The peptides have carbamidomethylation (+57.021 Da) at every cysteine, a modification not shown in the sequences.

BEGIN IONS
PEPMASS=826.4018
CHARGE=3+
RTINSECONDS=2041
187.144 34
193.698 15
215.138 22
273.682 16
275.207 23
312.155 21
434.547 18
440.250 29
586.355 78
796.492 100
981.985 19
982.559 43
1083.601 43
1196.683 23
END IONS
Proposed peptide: ITDGESTVDESM[+15.9949]ITGEPIPVDKK
Confidence: 90%
Chemical formula: C104H173N25O42S; Explained intensity: 86%; Cleavages seen: 7 of 22; Protein: Heavy metal translocating P-type ATPase (Fjoh_3074, A5FFC0); Position in protein: 372-394; Protein's organism: Flavobacterium johnsoniae; Observed mass: 2476.184 Da; Order not fixed by the main ion series: I1-T2, D3-M12, G15-E16, P17-I18, P19-D21
Assignments:
- 796.49: y7+
- 586.36: y5+
- 982.56: y9+
- 1083.60: y10+
- 187.14: a2+
- 440.25: internal PVDK
- 275.21: y2+
- 1196.68: y11+
- 215.14: b2+
- 312.16: b3-H2O+

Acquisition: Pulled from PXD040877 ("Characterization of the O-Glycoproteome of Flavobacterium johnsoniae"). Derived from Flavobacterium johnsoniae UW101. For digestion, trypsin was used. MS used: Orbitrap Fusion Lumos.